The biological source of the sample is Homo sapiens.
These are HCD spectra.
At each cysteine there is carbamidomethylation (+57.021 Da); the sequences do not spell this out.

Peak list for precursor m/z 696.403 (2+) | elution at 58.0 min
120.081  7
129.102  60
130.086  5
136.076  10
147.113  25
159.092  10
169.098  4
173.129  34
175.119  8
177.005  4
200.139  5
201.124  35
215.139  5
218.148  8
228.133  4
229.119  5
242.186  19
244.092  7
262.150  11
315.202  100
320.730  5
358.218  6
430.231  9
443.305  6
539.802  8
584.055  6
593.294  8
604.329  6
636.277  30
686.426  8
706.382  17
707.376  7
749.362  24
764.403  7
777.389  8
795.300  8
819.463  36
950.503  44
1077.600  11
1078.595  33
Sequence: LLSKMLIYDPAK
How sure: fairly confident, 95%
Competing matches: LSLKMLIYDPAK (doubtful, 5%)
Two adjacent residues could be the other way round.
Molecular formula: C65H110N14O17S
Calculated mass: 1390.7894 Da
Intensity explained: 66%
Bond coverage: 9 of 11
Protein: Cyclin-dependent kinase 1 (CDK1, P06493)
Protein's organism: Homo sapiens
Explained peaks under the best match: {"315.202": "y3", "129.102": "y1-H2O", "950.503": "y8", "819.463": "y7", "201.124": "y2-NH3", "1078.595": "y9", "147.113": "y1", "706.382": "y6", "1077.600": "b9", "136.076": "Imm-Y", "430.231": "y4", "593.294": "y5", "539.802": "y9++", "686.426": "b6", "218.148": "y2", "358.218": "internal MLI", "130.086": "y1-NH3", "200.139": "y2-H2O", "169.098": "internal PA"}